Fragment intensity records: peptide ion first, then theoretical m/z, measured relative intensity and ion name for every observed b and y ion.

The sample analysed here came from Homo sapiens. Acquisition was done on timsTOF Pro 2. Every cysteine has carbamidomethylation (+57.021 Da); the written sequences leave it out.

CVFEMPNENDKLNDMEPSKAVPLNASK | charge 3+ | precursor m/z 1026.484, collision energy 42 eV
536.217	999	b4
556.327	527	y11^2
667.258	433	b5
799.467	598	y8
983.903	739	b16^2
1111.647	79	y11
1206.097	574	y22^2
1271.617	543	y23^2

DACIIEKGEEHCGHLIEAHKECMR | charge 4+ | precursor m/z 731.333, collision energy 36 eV
347.102	646	b3
362.167	67	y5^2
430.697	773	y6^2
460.186	446	b4
466.215	526	y7^2
530.737	739	y8^2
573.261	373	b10^2
573.270	360	b5
595.233	999	y4
641.790	726	b11^2
643.821	526	y10^2
712.350	593	y11^2
723.328	446	y5
740.861	500	y12^2
820.876	573	y13^2
887.429	446	b8
889.406	586	y14^2
931.424	127	y7
953.927	539	y15^2
996.451	413	b17^2
1016.472	493	b9
1031.970	466	b18^2
1046.959	393	y17^2
1060.466	386	y8
1100.499	127	b19^2
1111.007	433	y18^2
1145.514	140	b10
1286.634	373	y10

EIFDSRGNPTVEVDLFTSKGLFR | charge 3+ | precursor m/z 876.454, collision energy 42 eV
354.214	136	y6^2
390.202	505	b3
404.737	460	y7^2
435.271	335	y3
460.217	352	b8^2
478.272	573	y8^2
492.293	250	y4
505.229	585	b4
508.743	363	b9^2
534.814	346	y9^2
559.267	437	b10^2
592.261	233	b5
592.327	482	y10^2
620.388	585	y5
641.861	579	y11^2
673.323	488	b12^2
706.383	449	y12^2
707.420	403	y6
722.857	528	b13^2
748.362	477	b6
780.370	585	b14^2
808.468	352	y7
836.912	386	b15^2
854.967	358	y15^2
919.427	551	b8
955.536	482	y8
1004.487	999	b18^2
1068.620	267	y9
1097.045	414	b20^2
1117.527	204	b10
1183.647	653	y10
1193.114	340	y21^2
1216.596	386	b11
1282.715	114	y11
1345.638	346	b12
1411.758	165	y12
1444.707	261	b13
1510.826	170	y13
1559.734	153	b14

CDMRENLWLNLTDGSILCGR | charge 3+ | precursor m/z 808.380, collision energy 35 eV
806.292	590	b6
919.376	999	b7
978.467	325	y9
1091.551	698	y10
1105.455	686	b8
1205.594	710	y11

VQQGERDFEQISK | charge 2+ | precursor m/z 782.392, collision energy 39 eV
234.145	843	y2
475.287	552	y4
604.330	250	y5
751.398	697	y6
813.385	999	b7
866.425	656	y7
1089.496	739	b9
1208.591	572	y10
1217.555	104	b10
1330.639	614	b11
1336.649	541	y11
1417.671	666	b12

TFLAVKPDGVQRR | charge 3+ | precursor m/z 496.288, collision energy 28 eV
249.123	392	b2
308.188	290	y5^2
331.220	357	y2
362.207	279	b3
414.228	399	y7^2
433.245	222	b4
459.279	360	y3
478.275	342	y8^2
527.809	582	y9^2
563.328	999	y10^2
615.369	533	y5
619.870	607	y11^2
693.404	417	y12^2
827.448	233	y7
872.488	71	b8
929.509	74	b9
955.543	247	y8

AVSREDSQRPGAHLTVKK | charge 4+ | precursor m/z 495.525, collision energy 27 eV
374.276	356	y3
475.324	572	y4
475.793	286	y9^2
515.257	266	b9^2
543.289	336	b5
588.408	422	y5
592.294	412	b11^2
627.813	999	b12^2
658.315	437	b6
696.342	281	b13^2
752.884	417	b14^2
803.408	447	b15^2
852.942	412	b16^2
861.474	432	y15^2

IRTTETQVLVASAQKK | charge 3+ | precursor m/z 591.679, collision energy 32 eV
316.690	462	y6^2
403.266	259	y3
415.722	999	b7^2
422.766	314	y8^2
465.256	347	b8^2
474.303	347	y4
561.336	268	y5
601.330	356	b5
632.373	268	y6
701.899	356	y13^2
702.378	597	b6
731.441	314	y7
830.437	444	b7
830.473	42	y15^2
844.525	301	y8
929.505	305	b8
943.594	574	y9
1042.589	412	b9
1071.652	217	y10

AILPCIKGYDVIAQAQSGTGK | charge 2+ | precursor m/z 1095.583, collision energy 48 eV
298.213	380	b3
577.294	532	y6
668.380	619	b6
776.390	684	y8
960.511	999	y10
1059.579	934	y11
1131.587	456	b10
1414.776	413	b13

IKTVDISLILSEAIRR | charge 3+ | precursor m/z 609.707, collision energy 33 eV
557.329	325	b5
635.896	362	y11^2
693.409	575	y12^2
742.943	599	y13^2
757.445	144	b7
793.467	999	y14^2
844.500	362	y7
857.515	381	y15^2
983.614	312	b9
1070.668	56	y9

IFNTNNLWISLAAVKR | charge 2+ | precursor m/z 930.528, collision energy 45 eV
375.203	487	b3
473.319	792	y4
476.250	999	b4
544.357	305	y5
657.441	256	y6
704.336	719	b6
744.473	573	y7
817.420	938	b7
857.557	402	y8
1043.636	950	y9
1116.584	512	b9
1156.720	731	y10
1270.763	853	y11
1384.806	366	y12

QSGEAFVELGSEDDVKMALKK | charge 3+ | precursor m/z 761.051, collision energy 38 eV
275.208	414	y2
388.292	621	y3
402.162	531	b4
459.329	441	y4
466.784	999	y8^2
473.199	180	b5
590.369	504	y5
620.267	252	b6
632.334	900	y11^2
660.845	639	y12^2
717.387	801	y13^2
718.464	162	y6
719.336	828	b7
781.908	675	y14^2
817.533	522	y7
831.443	927	y15^2
904.977	828	y16^2
932.560	207	y8
940.495	684	y17^2
947.430	513	b18^2
961.463	639	b9
1005.017	549	y18^2
1033.527	666	y19^2
1047.587	423	y9
1077.043	648	y20^2
1176.629	774	y10
1263.661	477	y11
1320.683	522	y12
1433.767	387	y13
1562.809	963	y14